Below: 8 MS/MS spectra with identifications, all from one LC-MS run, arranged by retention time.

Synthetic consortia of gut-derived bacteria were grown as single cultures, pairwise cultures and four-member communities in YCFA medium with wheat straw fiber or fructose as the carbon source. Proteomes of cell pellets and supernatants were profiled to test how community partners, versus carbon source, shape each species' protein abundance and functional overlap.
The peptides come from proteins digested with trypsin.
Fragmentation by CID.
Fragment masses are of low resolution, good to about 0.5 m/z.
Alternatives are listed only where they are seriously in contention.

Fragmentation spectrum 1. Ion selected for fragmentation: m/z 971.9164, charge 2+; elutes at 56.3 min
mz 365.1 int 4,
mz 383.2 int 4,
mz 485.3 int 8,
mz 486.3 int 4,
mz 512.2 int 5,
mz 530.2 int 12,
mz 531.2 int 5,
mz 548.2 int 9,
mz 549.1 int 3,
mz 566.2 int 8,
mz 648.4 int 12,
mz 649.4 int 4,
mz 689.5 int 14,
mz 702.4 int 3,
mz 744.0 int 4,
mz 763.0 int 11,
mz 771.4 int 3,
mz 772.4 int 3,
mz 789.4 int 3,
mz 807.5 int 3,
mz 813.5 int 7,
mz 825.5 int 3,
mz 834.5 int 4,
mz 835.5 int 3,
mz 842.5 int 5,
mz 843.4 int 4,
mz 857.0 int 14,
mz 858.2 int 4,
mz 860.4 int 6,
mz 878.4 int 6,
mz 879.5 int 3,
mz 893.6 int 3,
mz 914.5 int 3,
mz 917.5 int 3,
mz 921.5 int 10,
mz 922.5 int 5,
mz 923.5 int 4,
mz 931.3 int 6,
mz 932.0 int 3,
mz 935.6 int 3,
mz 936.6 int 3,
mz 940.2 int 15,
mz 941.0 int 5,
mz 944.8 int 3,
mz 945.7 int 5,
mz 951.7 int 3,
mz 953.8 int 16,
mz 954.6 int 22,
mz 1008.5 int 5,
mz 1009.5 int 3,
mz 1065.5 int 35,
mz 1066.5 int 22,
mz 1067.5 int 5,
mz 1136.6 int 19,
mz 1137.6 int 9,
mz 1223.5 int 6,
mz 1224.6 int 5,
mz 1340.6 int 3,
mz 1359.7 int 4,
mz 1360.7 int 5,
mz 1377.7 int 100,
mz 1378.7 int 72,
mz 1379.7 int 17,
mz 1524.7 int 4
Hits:
1) ETSTM[Oxidation]PGSAGSSWYYFR: 99%
Molecular formula: C86H119N21O29S | Theoretical neutral mass: 1941.8203 Da | Backbone bonds with an ion: 12 of 16 | Precursor neutral mass: 1941.818 Da | Order not fixed by the main ion series: E1-T2, P6-G7, Y15-R17
Assignments:
485.3	y3
648.4	y4
834.5	y5
921.5	y6
1008.5	y7
1065.5	y8
1136.6	y9
1223.5	y10
1377.7	y12
689.5	y12++
1524.7	y13
763.0	y13++
813.5	y14++
857.0	y15++
566.2	b5
807.5	b8
878.4	b9
1360.7	y12-NH3
548.2	b5-H2O
702.4	b7-H2O
789.4	b8-H2O
860.4	b9-H2O
917.5	b10-H2O
549.1	b5-H2O M+1
649.4	y4 M+1
879.5	b9 M+1
922.5	y6 M+1
1009.5	y7 M+1
1066.5	y8 M+1
1137.6	y9 M+1
1224.6	y10 M+1
1378.7	y12 M+1

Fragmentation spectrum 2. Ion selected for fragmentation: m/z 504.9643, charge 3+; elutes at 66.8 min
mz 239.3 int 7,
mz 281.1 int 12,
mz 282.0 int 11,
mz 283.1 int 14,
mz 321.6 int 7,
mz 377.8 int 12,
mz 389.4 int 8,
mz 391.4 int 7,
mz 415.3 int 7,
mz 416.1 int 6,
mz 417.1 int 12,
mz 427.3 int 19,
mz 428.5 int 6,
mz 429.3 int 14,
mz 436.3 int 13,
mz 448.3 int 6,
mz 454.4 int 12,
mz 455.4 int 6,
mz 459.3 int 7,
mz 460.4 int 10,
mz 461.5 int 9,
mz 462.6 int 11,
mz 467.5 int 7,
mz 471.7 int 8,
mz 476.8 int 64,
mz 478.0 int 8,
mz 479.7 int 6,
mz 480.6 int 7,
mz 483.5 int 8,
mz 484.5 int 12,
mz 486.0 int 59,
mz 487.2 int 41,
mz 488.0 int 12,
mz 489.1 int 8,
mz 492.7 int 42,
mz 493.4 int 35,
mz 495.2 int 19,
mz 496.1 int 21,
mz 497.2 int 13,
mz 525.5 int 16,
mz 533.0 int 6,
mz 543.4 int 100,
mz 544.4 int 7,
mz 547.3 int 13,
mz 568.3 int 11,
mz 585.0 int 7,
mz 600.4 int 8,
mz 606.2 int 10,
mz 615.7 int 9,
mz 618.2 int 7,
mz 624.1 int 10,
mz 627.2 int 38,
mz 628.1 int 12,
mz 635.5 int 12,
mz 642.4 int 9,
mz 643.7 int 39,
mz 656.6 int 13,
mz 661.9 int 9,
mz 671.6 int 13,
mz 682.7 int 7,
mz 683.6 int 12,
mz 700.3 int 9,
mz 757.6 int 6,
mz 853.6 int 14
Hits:
1) IQSTIVNTIPLWK: 90%
Molecular formula: C71H117N17O19 | Theoretical neutral mass: 1511.8712 Da | Backbone bonds with an ion: 3 of 12 | Precursor neutral mass: 1511.871 Da | Order not fixed by the main ion series: I1-V6, I9-K13
Assignments:
656.6	y5
757.6	y6
436.3	y7++
642.4	b6
321.6	b6++
429.3	b8++ or y3-NH3
476.8	b9-H2O++ or y8-H2O++
486.0	y8++ or b9++
543.4	y4 or b5

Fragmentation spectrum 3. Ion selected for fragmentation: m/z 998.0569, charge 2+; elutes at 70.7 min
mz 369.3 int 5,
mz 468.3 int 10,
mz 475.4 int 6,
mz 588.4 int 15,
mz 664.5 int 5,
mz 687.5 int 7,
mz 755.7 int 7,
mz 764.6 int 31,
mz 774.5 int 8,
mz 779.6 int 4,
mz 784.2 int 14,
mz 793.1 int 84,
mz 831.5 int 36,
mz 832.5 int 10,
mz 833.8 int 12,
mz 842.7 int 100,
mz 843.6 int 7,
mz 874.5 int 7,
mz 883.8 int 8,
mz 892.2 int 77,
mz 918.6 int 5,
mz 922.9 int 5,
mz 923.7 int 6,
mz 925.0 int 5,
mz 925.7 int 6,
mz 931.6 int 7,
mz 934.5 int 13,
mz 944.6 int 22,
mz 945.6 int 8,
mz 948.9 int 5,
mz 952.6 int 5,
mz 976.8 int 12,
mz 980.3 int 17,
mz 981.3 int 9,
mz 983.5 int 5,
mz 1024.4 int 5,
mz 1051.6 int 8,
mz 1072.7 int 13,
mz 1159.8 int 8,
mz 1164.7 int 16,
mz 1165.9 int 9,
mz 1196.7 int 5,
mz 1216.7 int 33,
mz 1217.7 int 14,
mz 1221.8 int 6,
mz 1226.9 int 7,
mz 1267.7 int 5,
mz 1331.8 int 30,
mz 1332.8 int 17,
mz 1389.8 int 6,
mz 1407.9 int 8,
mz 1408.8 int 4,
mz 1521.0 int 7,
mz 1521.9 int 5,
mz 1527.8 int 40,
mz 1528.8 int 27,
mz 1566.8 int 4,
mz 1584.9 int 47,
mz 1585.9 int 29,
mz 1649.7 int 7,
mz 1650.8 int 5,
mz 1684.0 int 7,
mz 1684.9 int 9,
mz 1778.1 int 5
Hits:
1) VIVVGPVDGSQLGSVLEQAK: 99%
Molecular formula: C88H151N23O29 | Theoretical neutral mass: 1994.1048 Da | Backbone bonds with an ion: 15 of 19 | Precursor neutral mass: 1994.099 Da | Order not fixed by the main ion series: V1-I2, P6-V7, E17-Q18, A19-K20
Assignments:
475.4	y4
588.4	y5
687.5	y6
774.5	y7
831.5	y8
944.6	y9
1072.7	y10
1159.8	y11
1216.7	y12
1331.8	y13
1527.8	y15
764.6	y15++
1584.9	y16
793.1	y16++
1684.0	y17
842.7	y17++
892.2	y18++
468.3	b5
664.5	b7
779.6	b8
923.7	b10
1051.6	b11
1164.7	b12
1221.8	b13
1407.9	b15
1521.0	b16
1778.1	b18
1566.8	y16-H2O
784.2	y16-H2O++
1389.8	b15-H2O
832.5	y8 M+1
945.6	y9 M+1
1217.7	y12 M+1
1332.8	y13 M+1
1408.8	b15 M+1
1521.9	b16 M+1
1528.8	y15 M+1
1585.9	y16 M+1

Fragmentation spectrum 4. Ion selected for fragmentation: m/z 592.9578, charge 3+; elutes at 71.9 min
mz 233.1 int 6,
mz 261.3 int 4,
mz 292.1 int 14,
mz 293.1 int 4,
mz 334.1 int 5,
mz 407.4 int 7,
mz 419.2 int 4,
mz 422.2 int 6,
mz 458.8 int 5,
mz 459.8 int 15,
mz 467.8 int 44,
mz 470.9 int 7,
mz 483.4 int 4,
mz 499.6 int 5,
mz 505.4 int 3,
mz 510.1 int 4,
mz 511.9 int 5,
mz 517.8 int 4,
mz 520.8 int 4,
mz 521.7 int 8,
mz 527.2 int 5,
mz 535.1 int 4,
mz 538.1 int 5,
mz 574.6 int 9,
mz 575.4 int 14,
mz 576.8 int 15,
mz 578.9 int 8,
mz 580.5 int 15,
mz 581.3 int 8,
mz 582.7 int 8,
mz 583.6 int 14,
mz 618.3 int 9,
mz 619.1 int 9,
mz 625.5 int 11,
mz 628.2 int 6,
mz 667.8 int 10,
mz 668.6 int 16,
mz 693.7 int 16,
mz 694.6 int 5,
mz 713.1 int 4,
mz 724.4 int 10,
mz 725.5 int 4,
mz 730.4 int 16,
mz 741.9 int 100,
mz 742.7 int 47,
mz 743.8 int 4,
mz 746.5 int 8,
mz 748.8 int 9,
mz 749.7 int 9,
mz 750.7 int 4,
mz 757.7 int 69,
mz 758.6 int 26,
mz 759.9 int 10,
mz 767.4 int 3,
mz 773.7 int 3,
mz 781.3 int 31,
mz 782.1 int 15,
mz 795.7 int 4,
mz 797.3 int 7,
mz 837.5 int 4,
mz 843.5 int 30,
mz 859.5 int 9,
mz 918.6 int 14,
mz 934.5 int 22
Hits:
1) MPIEQMLPIVDTM[Oxidation]DK: 99%
Molecular formula: C76H129N17O25S3 | Theoretical neutral mass: 1775.8508 Da | Backbone bonds with an ion: 5 of 14 | Precursor neutral mass: 1775.852 Da | Order not fixed by the main ion series: M1-M6, D11-K15
Assignments:
724.4	y6
837.5	y7
419.2	y7++
934.5	y8
467.8	y8++
730.4	b6
843.5	b7
470.9	b8++
576.8	b10++
625.5	b11-H2O++ or y5
725.5	y6 M+1

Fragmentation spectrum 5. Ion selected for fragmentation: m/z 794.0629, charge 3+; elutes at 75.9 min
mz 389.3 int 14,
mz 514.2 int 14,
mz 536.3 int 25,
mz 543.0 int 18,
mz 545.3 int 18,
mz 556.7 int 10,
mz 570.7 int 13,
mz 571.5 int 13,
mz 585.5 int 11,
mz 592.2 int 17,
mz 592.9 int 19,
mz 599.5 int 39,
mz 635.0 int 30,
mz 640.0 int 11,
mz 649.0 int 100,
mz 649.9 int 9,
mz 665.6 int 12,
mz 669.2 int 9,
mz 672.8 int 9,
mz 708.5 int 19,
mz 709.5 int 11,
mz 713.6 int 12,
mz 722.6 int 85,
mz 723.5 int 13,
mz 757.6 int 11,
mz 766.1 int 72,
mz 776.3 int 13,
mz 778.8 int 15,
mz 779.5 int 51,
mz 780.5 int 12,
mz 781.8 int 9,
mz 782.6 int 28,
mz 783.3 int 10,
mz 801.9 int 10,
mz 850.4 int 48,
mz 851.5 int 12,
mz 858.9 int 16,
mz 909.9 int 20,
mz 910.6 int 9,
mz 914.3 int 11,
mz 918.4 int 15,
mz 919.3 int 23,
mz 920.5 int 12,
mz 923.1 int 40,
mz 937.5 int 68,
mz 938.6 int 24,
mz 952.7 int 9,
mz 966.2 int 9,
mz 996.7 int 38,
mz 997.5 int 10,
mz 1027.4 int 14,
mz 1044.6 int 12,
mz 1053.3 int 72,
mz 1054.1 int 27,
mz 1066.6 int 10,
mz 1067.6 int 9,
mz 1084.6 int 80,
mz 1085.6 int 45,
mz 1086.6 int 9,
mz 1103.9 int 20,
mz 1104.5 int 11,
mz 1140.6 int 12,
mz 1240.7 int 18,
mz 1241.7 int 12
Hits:
1) FM[Oxidation]HIPGEQALGVFSANEFLTR: 99%
Molecular formula: C108H162N28O31S | Theoretical neutral mass: 2379.1682 Da | Backbone bonds with an ion: 12 of 20 | Precursor neutral mass: 2379.167 Da | Order not fixed by the main ion series: F1-I4, P5-A9, N16-E17
Assignments:
389.3	y3
536.3	y4
779.5	y6
850.4	y7
937.5	y8
1084.6	y9
543.0	y9++
1240.7	y11
918.4	y17++
545.3	b4
1027.4	b9
514.2	b9++
1140.6	b10
570.7	b10++
599.5	b11++
649.0	b12++
722.6	b13++
766.1	b14++
923.1	b17++
996.7	b18++
1053.3	b19++
1103.9	b20++
1066.6	y9-H2O
640.0	b12-H2O++
780.5	y6 M+1
851.5	y7 M+1
938.6	y8 M+1
1085.6	y9 M+1
1241.7	y11 M+1

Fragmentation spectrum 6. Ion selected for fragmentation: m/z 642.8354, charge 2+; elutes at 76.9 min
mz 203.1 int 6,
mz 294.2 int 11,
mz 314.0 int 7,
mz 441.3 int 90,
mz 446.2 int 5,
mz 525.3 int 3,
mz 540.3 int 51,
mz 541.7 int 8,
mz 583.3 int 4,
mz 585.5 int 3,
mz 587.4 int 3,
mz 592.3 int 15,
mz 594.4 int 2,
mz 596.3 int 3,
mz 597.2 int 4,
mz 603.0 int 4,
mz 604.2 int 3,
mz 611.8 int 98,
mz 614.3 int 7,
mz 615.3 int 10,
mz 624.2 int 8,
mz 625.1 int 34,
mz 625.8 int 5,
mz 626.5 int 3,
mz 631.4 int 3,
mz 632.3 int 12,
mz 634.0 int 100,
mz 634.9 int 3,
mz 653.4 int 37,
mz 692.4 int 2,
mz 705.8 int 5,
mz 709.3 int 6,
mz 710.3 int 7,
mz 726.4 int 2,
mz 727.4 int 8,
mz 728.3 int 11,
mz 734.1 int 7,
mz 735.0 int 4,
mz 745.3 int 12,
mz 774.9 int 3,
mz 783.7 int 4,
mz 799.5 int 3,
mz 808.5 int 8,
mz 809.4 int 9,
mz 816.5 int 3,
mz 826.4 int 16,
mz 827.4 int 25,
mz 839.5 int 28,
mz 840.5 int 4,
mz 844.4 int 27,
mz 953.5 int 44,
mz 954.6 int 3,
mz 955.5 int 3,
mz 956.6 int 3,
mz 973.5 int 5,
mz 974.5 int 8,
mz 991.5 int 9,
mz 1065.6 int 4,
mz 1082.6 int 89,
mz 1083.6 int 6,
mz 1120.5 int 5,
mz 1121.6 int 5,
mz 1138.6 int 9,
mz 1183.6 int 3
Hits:
1) TTENWLVFFK: 99%
Molecular formula: C63H89N13O16 | Theoretical neutral mass: 1283.6550 Da | Backbone bonds with an ion: 9 of 9 | Precursor neutral mass: 1283.656 Da | Order not fixed by the main ion series: none
Assignments:
294.2	y2
441.3	y3
540.3	y4
653.4	y5
839.5	y6
953.5	y7
1082.6	y8
541.7	y8++
1183.6	y9
592.3	y9++
203.1	b2
446.2	b4
632.3	b5
745.3	b6
844.4	b7
991.5	b8
1138.6	b9
1065.6	y8-NH3
614.3	b5-H2O
615.3	b5-NH3
727.4	b6-H2O
728.3	b6-NH3
826.4	b7-H2O
827.4	b7-NH3
973.5	b8-H2O
974.5	b8-NH3
1120.5	b9-H2O
634.0	precursor-H2O++
840.5	y6 M+1
954.6	y7 M+1
1083.6	y8 M+1

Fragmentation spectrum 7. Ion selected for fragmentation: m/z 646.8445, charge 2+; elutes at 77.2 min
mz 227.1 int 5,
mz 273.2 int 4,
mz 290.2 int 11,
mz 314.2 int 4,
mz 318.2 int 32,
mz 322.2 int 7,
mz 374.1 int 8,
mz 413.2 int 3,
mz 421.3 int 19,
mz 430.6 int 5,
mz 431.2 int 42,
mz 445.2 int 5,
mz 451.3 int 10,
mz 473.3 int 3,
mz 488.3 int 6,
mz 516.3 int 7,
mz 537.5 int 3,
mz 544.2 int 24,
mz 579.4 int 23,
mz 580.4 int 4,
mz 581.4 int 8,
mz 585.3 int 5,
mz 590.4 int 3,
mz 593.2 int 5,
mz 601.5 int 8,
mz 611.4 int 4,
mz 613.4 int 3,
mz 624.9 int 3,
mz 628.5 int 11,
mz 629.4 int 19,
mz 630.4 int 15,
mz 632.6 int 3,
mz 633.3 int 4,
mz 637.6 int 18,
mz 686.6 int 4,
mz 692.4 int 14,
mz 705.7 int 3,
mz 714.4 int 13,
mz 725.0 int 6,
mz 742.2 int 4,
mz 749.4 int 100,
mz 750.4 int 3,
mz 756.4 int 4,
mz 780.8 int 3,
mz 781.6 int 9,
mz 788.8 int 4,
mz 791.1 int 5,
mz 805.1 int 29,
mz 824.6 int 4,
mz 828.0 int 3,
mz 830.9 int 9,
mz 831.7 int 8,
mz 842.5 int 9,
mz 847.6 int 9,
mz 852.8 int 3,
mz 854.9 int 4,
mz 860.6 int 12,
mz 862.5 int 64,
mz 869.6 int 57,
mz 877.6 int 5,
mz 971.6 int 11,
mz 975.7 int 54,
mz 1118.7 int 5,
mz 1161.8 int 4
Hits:
1) MWILGLQEFR: 99%
Molecular formula: C61H93N15O14S | Theoretical neutral mass: 1291.6747 Da | Backbone bonds with an ion: 9 of 9 | Precursor neutral mass: 1291.674 Da | Order not fixed by the main ion series: none
Assignments:
322.2	y2
451.3	y3
579.4	y4
692.4	y5
749.4	y6
862.5	y7
975.7	y8
488.3	y8++
1161.8	y9
581.4	y9++
318.2	b2
431.2	b3
544.2	b4
601.5	b5
714.4	b6
842.5	b7
971.6	b8
1118.7	b9
413.2	b3-H2O
290.2	a2
516.3	a4
580.4	y4 M+1
750.4	y6 M+1

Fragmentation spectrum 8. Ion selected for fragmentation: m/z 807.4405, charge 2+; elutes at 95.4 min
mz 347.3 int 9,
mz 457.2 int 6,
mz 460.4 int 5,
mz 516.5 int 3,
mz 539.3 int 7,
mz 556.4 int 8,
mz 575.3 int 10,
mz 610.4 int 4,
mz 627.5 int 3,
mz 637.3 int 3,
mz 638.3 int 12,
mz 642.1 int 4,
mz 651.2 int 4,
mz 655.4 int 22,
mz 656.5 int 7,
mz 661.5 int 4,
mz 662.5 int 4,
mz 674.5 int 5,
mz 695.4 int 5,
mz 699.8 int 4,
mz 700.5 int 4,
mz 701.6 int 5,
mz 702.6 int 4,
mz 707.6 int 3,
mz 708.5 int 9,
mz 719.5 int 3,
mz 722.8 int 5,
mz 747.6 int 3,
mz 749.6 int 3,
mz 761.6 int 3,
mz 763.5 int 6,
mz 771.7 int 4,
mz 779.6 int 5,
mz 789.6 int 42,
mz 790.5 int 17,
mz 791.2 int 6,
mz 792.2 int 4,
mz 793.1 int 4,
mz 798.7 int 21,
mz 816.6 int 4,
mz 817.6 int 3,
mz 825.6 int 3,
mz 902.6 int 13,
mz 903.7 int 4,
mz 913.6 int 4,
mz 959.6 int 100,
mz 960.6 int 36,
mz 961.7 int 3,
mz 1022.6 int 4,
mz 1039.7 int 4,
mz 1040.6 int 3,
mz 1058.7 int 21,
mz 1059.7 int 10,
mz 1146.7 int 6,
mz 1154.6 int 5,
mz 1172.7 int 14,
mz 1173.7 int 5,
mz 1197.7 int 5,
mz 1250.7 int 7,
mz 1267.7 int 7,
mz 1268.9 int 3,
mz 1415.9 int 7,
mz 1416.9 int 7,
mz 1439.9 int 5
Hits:
1) VVDQNVGLDVDISIK: 99%
Molecular formula: C70H120N18O25 | Theoretical neutral mass: 1612.8672 Da | Backbone bonds with an ion: 10 of 14 | Precursor neutral mass: 1612.866 Da | Order not fixed by the main ion series: D3-Q4, S13-K15
Assignments:
347.3	y3
460.4	y4
575.3	y5
674.5	y6
789.6	y7
902.6	y8
959.6	y9
1058.7	y10
1172.7	y11
1415.9	y13
708.5	y13++
556.4	b5
655.4	b6
825.6	b8
1039.7	b10
1154.6	b11
1267.7	b12
539.3	b5-NH3
637.3	b6-H2O
638.3	b6-NH3
695.4	b7-NH3
1022.6	b10-NH3
1250.7	b12-NH3
627.5	a6
1439.9	a14
798.7	precursor-H2O++
790.5	y7 M+1
903.7	y8 M+1
960.6	y9 M+1
1059.7	y10 M+1
1173.7	y11 M+1
1268.9	b12 M+1
1416.9	y13 M+1